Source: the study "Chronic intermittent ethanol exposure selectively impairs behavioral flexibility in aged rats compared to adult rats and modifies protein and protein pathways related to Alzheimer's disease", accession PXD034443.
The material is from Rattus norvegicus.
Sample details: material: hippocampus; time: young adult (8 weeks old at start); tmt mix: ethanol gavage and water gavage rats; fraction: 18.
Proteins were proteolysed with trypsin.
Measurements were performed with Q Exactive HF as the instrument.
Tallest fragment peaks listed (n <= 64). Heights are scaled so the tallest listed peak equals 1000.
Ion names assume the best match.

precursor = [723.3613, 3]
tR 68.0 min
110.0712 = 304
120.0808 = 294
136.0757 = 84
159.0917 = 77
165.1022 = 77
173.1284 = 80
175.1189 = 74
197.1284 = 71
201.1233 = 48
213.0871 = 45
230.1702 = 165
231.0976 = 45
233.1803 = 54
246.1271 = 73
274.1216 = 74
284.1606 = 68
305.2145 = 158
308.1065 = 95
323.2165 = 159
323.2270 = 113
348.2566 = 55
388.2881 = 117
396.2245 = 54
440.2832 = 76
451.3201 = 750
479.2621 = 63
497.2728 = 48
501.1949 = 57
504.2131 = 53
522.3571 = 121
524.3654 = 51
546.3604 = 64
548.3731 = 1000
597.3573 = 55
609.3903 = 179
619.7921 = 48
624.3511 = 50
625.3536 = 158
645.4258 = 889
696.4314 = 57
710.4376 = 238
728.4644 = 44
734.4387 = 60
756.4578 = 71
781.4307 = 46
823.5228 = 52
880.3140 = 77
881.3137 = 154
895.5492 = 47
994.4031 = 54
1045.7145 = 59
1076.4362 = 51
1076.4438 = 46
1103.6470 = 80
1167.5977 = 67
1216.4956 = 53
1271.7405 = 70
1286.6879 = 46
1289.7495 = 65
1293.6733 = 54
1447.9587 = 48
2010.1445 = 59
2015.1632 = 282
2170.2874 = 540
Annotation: y1 +K(tmtpro) at 451.3201, y2 +P at 548.3731, y3 +P at 645.4258, y3 2+ at 323.2165, b2 +FC(cam) at 308.1065, y4-H2O at 756.4578, SL-CO internal at 173.1284, SL internal at 201.1233, TE-H2O internal at 213.0871, TE internal at 231.0976, PAGGL internal at 396.2245, PAGGLT internal at 497.2728, imm F at 120.0808, tag ion at 305.2145
Peptide call: FC(cam)C(cam)EPAGGLTSLTEPPK(tmtpro)
Estimated probability: 0.85
Mods: carbamidomethylation on C2, carbamidomethylation on C3 and a TMTpro tag on K17; Calculated mass: 2167.0614 Da; Precursor mass error: +0.3 ppm; Matched intensity: 44%; Bond coverage: 4 of 16; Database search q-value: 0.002; Protein's organism: Rattus norvegicus; Observed mass: 2167.062 Da; Order not shown by the fragments: F1-C2, C3-E14